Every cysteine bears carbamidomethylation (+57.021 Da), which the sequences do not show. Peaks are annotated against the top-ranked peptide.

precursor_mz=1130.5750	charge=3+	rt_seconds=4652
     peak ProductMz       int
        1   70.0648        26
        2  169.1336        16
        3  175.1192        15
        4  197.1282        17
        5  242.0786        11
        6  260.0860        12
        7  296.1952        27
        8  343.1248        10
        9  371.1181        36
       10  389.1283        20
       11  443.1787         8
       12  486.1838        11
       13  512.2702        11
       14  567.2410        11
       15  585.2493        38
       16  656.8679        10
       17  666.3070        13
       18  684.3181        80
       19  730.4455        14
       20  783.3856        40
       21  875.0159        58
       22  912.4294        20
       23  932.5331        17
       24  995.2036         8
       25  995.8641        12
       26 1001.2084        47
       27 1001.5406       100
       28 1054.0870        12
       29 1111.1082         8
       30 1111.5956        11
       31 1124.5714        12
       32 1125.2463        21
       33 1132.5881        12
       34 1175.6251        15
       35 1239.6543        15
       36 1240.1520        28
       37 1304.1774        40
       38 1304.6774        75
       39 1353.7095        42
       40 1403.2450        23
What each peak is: 175.1192 is y1; 730.4455 is y6; 656.8679 is y11++; 875.0159 is y15++; 932.5331 is y16++; 1111.1082 is y19++; 1175.6251 is y20++; 1239.6543 is y21++; 1304.1774 is y22++; 1353.7095 is y23++; 1403.2450 is y24++; 260.0860 is b3; 389.1283 is b4; 486.1838 is b5; 585.2493 is b6; 684.3181 is b7; 783.3856 is b8; 912.4294 is b9; 242.0786 is b3-H2O; 371.1181 is b4-H2O; 567.2410 is b6-H2O; 666.3070 is b7-H2O; 1124.5714 is prec-H2O+++; 169.1336 is internal PV-CO; 197.1282 is internal PV; 296.1952 is internal PVV; 70.0648 is imm(P); 1240.1520 is y21++ M+1; 1304.6774 is y22++ M+1
Proposed sequence: GDSEPVVVEQEDEIDPILLRPVDDLELTVR (highly likely, 90%)
Modifications: none
Molecular formula: C147H241N37O54
Theoretical neutral mass: 3388.7250 Da
Share of listed intensity explained: 75%
Bond coverage: 14 of 29
Source protein: DNA-directed RNA polymerase subunit alpha (rpoA, A0ABR6VD68)
Residues: 235-264
Species: Pseudomonas taiwanensis

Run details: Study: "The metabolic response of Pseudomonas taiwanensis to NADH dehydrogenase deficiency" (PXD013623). Derived from Pseudomonas taiwanensis. The study tests whether the three respiratory-chain NADH dehydrogenases of the obligate aerobe Pseudomonas taiwanensis are essential, and how knocking out their genes affects physiology and metabolism. Proteomes of wild type and knockout strains were sampled at early, mid and late exponential growth. Cells sampled at OD600 0.5, 2.5 and after glucose depletion; proteins extracted from biomass and prepared for shotgun proteomics by a published protocol; LC-MS on an Agilent 6550 iFunnel Q-TOF. Conditions of this sample: strain: VLB120; material: cells. The peptides come from proteins digested with trypsin. Source instrument: 6550 iFunnel Q-TOF LC/MS.